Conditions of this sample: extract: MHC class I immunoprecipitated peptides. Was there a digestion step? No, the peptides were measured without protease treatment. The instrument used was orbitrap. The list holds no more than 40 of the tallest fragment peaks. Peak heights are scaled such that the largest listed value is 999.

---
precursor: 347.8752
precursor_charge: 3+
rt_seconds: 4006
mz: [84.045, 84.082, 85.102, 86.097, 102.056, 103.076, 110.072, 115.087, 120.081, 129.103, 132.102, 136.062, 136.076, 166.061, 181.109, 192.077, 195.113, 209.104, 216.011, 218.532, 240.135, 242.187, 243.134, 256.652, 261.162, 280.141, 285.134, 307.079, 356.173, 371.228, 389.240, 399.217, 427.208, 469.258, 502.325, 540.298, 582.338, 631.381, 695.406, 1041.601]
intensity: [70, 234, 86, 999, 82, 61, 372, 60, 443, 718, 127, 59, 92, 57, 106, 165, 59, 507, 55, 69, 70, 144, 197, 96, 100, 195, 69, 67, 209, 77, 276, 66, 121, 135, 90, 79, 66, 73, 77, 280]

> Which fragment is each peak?
imm(E-18) (84.045), imm(K-17) (84.082), imm(L/I) (86.097), imm(E) (102.056), imm(H) (110.072), a2 (115.087), imm(F) (120.081), y1 (132.102), internal AH-28 (181.109), internal AH (209.104), internal IK (242.187), y2-18 (243.134), internal FL (261.162), b3 (280.141), internal HF (285.134), internal AHF (356.173), y3-18 (371.228), y3 (389.240), a4 (399.217), b4 (427.208), internal AHFL (469.258), y4 (502.325), b5 (540.298)

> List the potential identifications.
AAHFLIKEL (prob. 0.85); else AHAFLIKEL (prob. 0.10)
These differ by one swap of neighbours.

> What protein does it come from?
Protein GREB1 (GREB1, Q4ZG55), residues 1607 to 1615.

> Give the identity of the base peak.
The peak at m/z 86.097 comes from imm(L/I), that is, the immonium ion of leucine or isoleucine.

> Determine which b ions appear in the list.
b3, b4 and b5.

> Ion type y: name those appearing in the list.
y1, y3 and y4.